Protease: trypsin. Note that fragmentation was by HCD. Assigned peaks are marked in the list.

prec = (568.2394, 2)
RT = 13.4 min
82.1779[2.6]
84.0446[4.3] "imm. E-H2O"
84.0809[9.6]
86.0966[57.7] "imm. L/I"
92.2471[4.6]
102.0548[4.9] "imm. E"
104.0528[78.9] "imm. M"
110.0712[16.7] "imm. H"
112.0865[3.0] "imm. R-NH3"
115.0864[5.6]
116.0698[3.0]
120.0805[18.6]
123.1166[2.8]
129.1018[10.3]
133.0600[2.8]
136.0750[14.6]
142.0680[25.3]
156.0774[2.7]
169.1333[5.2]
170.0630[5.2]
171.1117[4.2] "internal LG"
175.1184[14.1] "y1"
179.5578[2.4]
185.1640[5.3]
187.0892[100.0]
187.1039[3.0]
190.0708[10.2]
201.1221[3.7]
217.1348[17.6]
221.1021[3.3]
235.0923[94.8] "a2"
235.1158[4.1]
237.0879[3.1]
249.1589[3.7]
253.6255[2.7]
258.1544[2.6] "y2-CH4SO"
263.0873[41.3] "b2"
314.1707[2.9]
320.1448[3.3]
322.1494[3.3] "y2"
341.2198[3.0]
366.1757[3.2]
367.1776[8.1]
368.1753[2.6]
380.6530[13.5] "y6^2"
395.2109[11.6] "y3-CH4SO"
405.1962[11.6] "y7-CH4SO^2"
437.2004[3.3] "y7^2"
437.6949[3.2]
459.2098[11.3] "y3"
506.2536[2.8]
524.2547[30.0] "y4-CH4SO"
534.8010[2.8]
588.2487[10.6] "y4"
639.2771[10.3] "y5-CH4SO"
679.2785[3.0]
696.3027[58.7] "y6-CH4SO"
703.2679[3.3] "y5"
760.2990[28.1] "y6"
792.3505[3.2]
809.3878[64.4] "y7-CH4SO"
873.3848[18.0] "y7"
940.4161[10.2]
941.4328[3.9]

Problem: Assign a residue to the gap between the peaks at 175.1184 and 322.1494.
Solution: The spacing comes out at 147.0310. That corresponds to methionine (M) with oxidation, residue mass 147.0354.

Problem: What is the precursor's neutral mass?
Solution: In daltons, 1134.464, from (m/z − 1.00728) × 2.

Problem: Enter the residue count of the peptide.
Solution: Length: 9 residues.

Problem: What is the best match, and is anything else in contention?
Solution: MMLGDEHM[Oxidation]R, very high

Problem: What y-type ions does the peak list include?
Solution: y1, y2, y3, y4, y5, y6 and y7.

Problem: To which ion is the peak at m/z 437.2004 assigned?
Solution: Assignment for m/z 437.2004: y7^2, i.e. the last 7 residues (LGDEHMR), charge 2+.

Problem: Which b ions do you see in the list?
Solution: b2.